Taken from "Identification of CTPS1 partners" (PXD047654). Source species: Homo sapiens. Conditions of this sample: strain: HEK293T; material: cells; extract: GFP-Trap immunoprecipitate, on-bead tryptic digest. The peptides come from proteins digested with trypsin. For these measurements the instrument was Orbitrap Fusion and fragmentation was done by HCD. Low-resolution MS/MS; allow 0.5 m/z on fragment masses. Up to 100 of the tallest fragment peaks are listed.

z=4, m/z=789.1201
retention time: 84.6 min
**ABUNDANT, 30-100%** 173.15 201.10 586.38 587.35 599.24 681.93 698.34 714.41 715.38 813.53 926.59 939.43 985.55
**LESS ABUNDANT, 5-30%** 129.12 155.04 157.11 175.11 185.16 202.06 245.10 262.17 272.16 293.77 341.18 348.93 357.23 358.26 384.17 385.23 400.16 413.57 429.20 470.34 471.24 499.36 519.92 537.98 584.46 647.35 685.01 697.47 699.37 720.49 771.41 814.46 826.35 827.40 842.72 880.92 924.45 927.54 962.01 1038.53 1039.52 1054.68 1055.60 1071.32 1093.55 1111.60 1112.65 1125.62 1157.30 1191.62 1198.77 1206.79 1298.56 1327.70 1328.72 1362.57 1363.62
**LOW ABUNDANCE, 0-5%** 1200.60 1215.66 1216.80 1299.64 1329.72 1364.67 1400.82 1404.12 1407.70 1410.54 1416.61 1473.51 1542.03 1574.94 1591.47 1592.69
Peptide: AEALEDLVGFKELFQTPGHTEESM(+15.99)TDDK, 99%
Molecular formula: C136H209N33O51S | Mass error: +0.5 ppm | Protein: Proliferation marker protein Ki-67 (MKI67, P46013)
Fragment assignments: 129.12 (y1-H2O), 173.15 (a2), 201.10 (b2), 245.10 (y2-NH3), 262.17 (y2), 272.16 (b3), 681.93 (y12++), 714.41 (a7), 842.72 (y22+++), 880.92 (y23+++), 926.59 (y16++), 985.55 (y26+++), 1071.32 (y9), 1157.30 (b21++ or y20++), 1206.79 (y21++), 1362.57 (y12), 1363.62 (y12 isotope), 1542.03 (y27++)